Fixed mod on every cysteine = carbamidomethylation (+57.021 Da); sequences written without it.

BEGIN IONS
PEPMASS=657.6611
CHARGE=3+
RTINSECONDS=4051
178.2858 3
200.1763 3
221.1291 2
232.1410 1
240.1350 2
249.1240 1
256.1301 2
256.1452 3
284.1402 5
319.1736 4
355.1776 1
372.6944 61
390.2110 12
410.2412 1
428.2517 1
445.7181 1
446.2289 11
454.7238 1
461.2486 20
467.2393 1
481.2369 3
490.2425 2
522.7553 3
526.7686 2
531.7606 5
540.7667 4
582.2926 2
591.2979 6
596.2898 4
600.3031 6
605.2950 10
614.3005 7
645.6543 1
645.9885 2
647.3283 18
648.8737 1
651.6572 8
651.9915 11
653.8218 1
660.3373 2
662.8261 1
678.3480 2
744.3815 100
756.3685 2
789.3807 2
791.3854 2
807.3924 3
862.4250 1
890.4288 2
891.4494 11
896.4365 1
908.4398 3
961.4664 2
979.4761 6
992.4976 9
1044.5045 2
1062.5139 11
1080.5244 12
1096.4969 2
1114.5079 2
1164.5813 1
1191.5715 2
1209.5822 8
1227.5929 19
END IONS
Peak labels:
| m/z | ion |
|---|---|
| 232.1410 | y2 +GR |
| 319.1736 | y3 +S |
| 390.2110 | y4 +A |
| 461.2486 | y5 +A |
| 647.3283 | y6 +W |
| 744.3815 | y7 +P |
| 372.6944 | y7^2 |
| 891.4494 | y8 +F |
| 446.2289 | y8^2 |
| 992.4976 | y9 +T |
| 1164.5813 | y11 +TA |
| 428.2517 | b4 |
| 678.3480 | b6 +SY |
| 807.3924 | b7 +E |
| 908.4398 | b8 +T |
| 454.7238 | b8^2 |
| 979.4761 | b9 +A |
| 490.2425 | b9^2 |
| 1080.5244 | b10 +T |
| 540.7667 | b10^2 |
| 1227.5929 | b11 +F |
| 614.3005 | b11^2 |
| 662.8261 | b12^2 +P |
| 791.3854 | b14^2 +WA |
| 240.1350 | b2-18 |
| 410.2412 | b4-18 |
| 660.3373 | b6-18 |
| 789.3807 | b7-18 |
| 890.4288 | b8-18 |
| 445.7181 | b8-18^2 |
| 961.4664 | b9-18 |
| 481.2369 | b9-18^2 |
| 1062.5139 | b10-18 |
| 531.7606 | b10-18^2 |
| 1209.5822 | b11-18 |
| 605.2950 | b11-18^2 |
| 653.8218 | b12-18^2 |
| 651.6572 | precursor-18^3 |
| 651.9915 | precursor-17^3 |
| 221.1291 | internal TF-28 |
| 249.1240 | internal TF |
| 256.1452 | internal PW-28 |
| 284.1402 | internal PW |
| 355.1776 | internal PWA |
ID: EKGISYETATFPWAASGR
Assignment confidence: 0.99
Competing matches: none
PTMs: none
Chemical formula: C89H131N23O28
Mass error: +4.1 ppm
Explained intensity: 89%
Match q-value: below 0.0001
Source protein: Dihydrolipoyl dehydrogenase (lpdA, P0A9P2)
Protein positions: 369-386
Protein's organism: Escherichia coli

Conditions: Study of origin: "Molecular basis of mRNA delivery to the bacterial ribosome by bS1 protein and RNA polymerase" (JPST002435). The sample material stems from Escherichia coli. Experimental condition: fraction: peptide SEC fraction 10. Proteolysis: trypsin. Setup: Orbitrap Fusion Lumos, HCD.